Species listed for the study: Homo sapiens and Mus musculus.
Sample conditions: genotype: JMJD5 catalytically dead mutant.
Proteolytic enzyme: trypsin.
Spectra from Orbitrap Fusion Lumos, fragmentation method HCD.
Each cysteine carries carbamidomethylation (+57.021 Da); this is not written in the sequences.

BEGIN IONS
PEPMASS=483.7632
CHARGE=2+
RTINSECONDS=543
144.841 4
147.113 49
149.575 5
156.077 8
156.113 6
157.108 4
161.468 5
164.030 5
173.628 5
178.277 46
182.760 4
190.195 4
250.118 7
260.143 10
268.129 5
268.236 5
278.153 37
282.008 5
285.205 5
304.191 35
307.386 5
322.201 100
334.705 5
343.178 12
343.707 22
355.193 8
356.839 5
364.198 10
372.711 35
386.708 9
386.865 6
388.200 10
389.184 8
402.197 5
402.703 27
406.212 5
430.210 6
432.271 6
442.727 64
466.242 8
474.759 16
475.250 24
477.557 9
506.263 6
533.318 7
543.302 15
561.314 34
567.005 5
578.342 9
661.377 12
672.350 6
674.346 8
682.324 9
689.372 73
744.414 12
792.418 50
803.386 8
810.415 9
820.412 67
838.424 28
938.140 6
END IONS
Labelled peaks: y1 = 147.113; y2 = 278.153; y3 = 406.212; y4++ = 268.129; y5 = 682.324; y6 = 810.415; b2 = 285.205; b3 = 432.271; b4 = 561.314; b5 = 689.372; b6 = 820.412; y2-H2O = 260.143; y3-H2O = 388.200; y3-NH3 = 389.184; b4-H2O = 543.302; b5-NH3 = 672.350; b6-NH3 = 803.386; b6-NH3++ = 402.197; a4 = 533.318; a5 = 661.377; a6 = 792.418; precursor-H2O++ = 474.759; precursor-NH3++ = 475.250
Best candidate: RKFEQMK, probability 99%
Mods: none | Molecular formula: C42H71N13O11S | Calculated monoisotopic mass: 965.5117 Da | Explained intensity: 46% | Measured neutral mass: 965.512 Da | Residues the ladder does not order: none